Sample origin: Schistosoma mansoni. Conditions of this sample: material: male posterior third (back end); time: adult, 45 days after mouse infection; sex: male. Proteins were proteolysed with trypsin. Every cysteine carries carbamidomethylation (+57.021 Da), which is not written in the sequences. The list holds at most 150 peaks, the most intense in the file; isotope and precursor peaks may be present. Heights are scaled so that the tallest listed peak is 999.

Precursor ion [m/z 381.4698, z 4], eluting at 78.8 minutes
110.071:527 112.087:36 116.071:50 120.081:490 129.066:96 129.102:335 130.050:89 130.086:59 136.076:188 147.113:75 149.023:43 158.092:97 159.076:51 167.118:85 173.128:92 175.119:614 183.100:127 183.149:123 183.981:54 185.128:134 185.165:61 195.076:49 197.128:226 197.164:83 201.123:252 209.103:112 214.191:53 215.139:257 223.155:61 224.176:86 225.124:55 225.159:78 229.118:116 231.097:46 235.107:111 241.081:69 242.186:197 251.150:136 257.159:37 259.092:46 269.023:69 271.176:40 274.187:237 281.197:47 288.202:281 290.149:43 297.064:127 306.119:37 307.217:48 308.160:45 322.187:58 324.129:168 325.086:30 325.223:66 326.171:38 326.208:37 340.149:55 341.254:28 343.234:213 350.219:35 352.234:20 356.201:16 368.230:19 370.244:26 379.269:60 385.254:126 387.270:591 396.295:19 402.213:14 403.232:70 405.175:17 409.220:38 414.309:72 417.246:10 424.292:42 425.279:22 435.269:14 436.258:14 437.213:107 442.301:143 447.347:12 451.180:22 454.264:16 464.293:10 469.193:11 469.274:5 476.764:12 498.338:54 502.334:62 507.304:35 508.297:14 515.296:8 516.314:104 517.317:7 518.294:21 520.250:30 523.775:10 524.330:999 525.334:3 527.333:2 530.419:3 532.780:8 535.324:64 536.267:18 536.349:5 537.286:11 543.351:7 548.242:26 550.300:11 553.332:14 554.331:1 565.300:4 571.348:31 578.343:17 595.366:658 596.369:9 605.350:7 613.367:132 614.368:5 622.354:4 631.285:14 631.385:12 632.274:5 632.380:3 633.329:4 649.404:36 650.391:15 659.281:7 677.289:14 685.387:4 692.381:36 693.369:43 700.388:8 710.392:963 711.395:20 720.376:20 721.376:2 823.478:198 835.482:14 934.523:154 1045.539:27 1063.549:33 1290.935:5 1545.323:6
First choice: KLTVEEIDAHLVR, probability 0.99
Elemental formula: C67H115N19O21; Mass error: -0.9 ppm; Share of listed intensity explained: 63%; Source protein: Proteasome subunit alpha type-6 (A0A3Q0KVA6); Taxon: Schistosoma mansoni; Precursor neutral mass: 1521.850 Da; Order not fixed by the main ion series: K1-L2
Matched peaks:
ion	m/z
y1	175.12
y2	274.19
y3	387.27
y4	524.33
y5	595.37
y6	710.39
y7	823.48
y8^2	476.76
b2	242.19
b3	343.23
b4	442.30
b5	571.35
b6	700.39
y1-17	158.09
y2-17	257.16
y3-17	370.24
y4-17	507.30
y5-17	578.34
y6-18	692.38
y6-17	693.37
y9-18	1063.55
b2-18	224.18
b2-17	225.16
b3-18	325.22
b3-17	326.21
b4-18	424.29
b4-17	425.28
b5-18	553.33
a2	214.19
a4	414.31
a5	543.35
internal TV-28	173.13
internal LT-18	197.13
internal TV	201.12
internal AH	209.10
internal LT	215.14
internal HL-28	223.16
internal VE	229.12
internal EE-28	231.10
internal EE-18	241.08
internal HL	251.15
internal EE	259.09
internal AHL	322.19
internal DAH	324.13
internal HLV	350.22
internal IDAH	437.21
H immonium	110.07
R-17 immonium	112.09
y4 13C	525.33
b5-18 13C	554.33
y5 13C	596.37
y6 13C	711.40